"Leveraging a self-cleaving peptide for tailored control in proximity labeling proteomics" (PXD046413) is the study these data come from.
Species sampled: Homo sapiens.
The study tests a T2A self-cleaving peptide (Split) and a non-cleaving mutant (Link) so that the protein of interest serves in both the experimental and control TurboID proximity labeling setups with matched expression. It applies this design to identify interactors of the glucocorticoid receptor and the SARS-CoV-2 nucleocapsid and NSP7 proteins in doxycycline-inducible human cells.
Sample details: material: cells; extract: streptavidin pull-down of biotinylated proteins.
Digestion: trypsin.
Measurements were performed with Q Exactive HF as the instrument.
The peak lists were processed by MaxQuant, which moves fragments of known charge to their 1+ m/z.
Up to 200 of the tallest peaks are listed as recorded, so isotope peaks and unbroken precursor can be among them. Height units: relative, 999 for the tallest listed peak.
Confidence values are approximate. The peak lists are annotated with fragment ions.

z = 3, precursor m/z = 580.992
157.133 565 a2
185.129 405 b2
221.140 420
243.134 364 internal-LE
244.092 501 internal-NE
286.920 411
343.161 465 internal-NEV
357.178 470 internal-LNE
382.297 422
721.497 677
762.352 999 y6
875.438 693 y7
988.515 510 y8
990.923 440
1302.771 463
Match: ALLNEVIILEDELEK, probability 90%
Bond coverage: 4 of 14
Source protein: Vezatin (VEZT, Q9HBM0)
Order not shown by the fragments: A1-L2, L3-I7, E10-K15